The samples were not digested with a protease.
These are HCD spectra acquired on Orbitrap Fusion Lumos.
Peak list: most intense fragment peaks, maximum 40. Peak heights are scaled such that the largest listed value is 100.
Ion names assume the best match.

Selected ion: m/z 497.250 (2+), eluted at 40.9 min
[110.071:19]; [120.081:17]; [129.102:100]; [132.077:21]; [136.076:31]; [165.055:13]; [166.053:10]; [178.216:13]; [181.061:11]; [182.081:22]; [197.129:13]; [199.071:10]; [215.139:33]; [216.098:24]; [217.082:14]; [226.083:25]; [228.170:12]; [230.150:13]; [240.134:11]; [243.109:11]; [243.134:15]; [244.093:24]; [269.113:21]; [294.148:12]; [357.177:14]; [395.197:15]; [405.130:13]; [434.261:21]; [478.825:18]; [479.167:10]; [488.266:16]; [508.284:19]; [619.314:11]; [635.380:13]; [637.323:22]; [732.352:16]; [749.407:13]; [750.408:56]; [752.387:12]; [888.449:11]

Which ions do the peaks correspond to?
166.053 is y1 | 294.148 is y2 | 395.197 is y3 | 508.284 is y4 | 637.323 is y5 | 750.408 is y6 | 244.093 is b2 | 357.177 is b3 | 230.150 is y2-64 | 619.314 is y5-18 | 226.083 is b2-18 | 216.098 is a2

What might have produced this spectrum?
NELELTKM(ox) (confidence 99%)

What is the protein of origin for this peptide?
Centromere protein F (CENPF, P49454), residues 2595 to 2602.

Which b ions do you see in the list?
b2 and b3.

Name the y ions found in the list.
y1, y2, y3, y4, y5 and y6.